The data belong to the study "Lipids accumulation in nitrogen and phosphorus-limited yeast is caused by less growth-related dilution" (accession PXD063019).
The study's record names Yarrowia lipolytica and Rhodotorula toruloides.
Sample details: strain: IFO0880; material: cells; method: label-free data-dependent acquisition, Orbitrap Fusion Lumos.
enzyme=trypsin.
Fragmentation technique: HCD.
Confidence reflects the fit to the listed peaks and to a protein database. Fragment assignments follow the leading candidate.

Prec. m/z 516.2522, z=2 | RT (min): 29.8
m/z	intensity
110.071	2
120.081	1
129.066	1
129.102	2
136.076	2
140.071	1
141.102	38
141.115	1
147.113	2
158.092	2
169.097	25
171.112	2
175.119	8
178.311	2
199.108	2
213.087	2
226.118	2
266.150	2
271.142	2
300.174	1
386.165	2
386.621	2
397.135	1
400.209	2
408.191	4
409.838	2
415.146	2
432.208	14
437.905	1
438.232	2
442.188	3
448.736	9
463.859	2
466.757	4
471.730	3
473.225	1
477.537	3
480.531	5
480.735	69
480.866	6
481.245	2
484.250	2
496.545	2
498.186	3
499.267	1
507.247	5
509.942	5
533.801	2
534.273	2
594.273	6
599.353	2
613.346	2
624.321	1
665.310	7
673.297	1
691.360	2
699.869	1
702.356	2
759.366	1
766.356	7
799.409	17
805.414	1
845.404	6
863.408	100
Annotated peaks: 147.113: y1, 408.191: y4, 594.273: y5, 665.310: y6, 766.356: y7, 863.408: y8, 432.208: y8^2+, 480.735: y9^2+, 169.097: b2, 266.150: b3, 438.232: b5, 129.102: y1-18, 702.356: y7-64, 799.409: y8-64, 845.404: y8-18, 400.209: y8-64^2+, 448.736: y9-64^2+, 471.730: y9-18^2+, 141.102: a2, 484.250: prec-64^2+, 507.247: prec-18^2+, 171.112: int(PT-28), 199.108: int(PT)
Proposed peptide: APPTAWGM[+15.9949]GK
Confidence: 0.99
Next best: nothing close
Modified residues: oxidation on M8
Formula: C46H70N12O13S
Share of listed intensity explained: 78%
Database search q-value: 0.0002
Observed mass: 1030.490 Da